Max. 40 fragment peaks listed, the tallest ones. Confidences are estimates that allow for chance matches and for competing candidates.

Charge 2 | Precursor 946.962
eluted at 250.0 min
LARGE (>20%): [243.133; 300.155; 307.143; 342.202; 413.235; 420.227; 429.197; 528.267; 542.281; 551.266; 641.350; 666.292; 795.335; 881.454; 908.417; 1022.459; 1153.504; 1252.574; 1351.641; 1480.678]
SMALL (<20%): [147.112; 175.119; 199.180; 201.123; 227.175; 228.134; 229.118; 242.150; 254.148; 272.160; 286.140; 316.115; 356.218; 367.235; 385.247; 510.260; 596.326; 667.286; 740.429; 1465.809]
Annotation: y1 (147.112), y2 (307.143), y3 (420.227), y4 (551.266), y5 (666.292), y6 (795.335), y7 (908.417), y8 (1022.459), y9 (1153.504), y10 (1252.574), y11 (1351.641), y12 (1480.678), b3 (300.155), b4 (413.235), b5 (542.281), b6 (641.350), a3 (272.160), a4 (385.247), int. LI-CO (199.180), int. DL-CO (201.123), int. LI (227.175), int. NI (228.134), int. DL (229.118), int. IE (243.133), int. DLI (342.202), int. LIE (356.218)
Likeliest peptide: ADLIEVVMNIEDMLC(cam)K, very strong, 99%
Modified residues: carbamidomethylation on C15
Theoretical neutral mass: 1891.9093 Da
Share of listed intensity explained: 80%
Backbone bonds with an ion: 13 of 15
Measured neutral mass: 1891.909 Da

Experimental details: Sample species: Homo sapiens. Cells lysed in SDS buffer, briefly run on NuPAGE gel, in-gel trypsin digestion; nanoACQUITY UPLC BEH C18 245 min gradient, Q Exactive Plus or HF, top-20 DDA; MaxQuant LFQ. Conditions of this sample: strain: OVISE; material: cultured cells; genotype: ARID1A mutant with tet-inducible wild-type ARID1A; treatment: doxycycline (ARID1A induction); dose: 1 µg/ml; time: 96 h; medium: RPMI 1640 with 10% fetal calf serum. Proteolysis: trypsin. MS2 fragmentation method: HCD.